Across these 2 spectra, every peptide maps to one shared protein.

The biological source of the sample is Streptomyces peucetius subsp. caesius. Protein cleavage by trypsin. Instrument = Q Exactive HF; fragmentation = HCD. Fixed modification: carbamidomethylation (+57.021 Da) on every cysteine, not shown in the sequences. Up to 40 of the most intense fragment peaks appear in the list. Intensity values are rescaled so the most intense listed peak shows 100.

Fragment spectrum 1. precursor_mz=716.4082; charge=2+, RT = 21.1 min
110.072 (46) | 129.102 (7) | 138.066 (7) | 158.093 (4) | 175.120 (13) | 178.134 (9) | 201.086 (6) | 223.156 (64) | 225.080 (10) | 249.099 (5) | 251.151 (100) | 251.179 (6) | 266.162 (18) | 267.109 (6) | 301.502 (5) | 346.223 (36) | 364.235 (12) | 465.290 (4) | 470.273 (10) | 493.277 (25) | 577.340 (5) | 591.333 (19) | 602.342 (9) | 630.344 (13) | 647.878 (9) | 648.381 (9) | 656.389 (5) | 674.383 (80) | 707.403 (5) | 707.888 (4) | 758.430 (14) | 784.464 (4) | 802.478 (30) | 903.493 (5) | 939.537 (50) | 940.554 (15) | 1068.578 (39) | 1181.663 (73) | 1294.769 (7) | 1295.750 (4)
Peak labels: {"175.120": "y1", "674.383": "y6", "802.478": "y7", "939.537": "y8", "470.273": "y8++", "1068.578": "y9", "1181.663": "y10", "591.333": "y10++", "647.878": "y11++", "251.151": "b2", "364.235": "b3", "493.277": "b4", "758.430": "b6", "158.093": "y1-NH3", "784.464": "y7-H2O", "346.223": "b3-H2O", "223.156": "a2", "707.403": "p-H2O++", "707.888": "p-NH3++", "249.099": "int. EH-H2O", "266.162": "int. HK", "267.109": "int. EH", "110.072": "immonium H", "648.381": "y11++ isotope"}
Sequences that fit: {"HLLEHKPSTLTR": "99%"}

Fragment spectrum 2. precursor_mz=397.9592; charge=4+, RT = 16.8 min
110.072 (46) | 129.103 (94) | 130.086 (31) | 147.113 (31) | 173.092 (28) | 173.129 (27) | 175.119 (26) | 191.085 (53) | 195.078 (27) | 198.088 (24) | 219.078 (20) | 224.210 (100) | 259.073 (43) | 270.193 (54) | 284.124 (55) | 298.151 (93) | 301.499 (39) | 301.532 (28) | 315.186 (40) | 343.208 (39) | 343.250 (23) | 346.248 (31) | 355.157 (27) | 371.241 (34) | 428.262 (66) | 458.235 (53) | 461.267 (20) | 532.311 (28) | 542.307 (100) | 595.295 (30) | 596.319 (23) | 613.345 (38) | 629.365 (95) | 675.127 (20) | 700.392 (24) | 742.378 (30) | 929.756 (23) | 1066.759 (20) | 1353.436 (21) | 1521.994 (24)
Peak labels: {"147.113": "y1", "346.248": "y3", "461.267": "y4", "532.311": "y5", "629.365": "y6", "315.186": "y6++", "700.392": "y7", "270.193": "b2", "371.241": "b3", "428.262": "b4", "542.307": "b5", "613.345": "b6", "742.378": "b7", "129.103": "y1-H2O", "130.086": "y1-NH3", "596.319": "b6-NH3", "343.250": "a3", "284.124": "int. PAD"}
Sequences that fit: {"RLTGNAEM[+15.9949]APADAKK": "99%"}

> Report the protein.
Large ribosomal subunit protein bL35 (rpmI, A0ABY6I2H5).

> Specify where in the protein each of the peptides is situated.
HLLEHKPSTLTR (31-42), RLTGNAEMAPADAKK (43-57).

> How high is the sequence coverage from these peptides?
27 of the 64 residues, or 42%.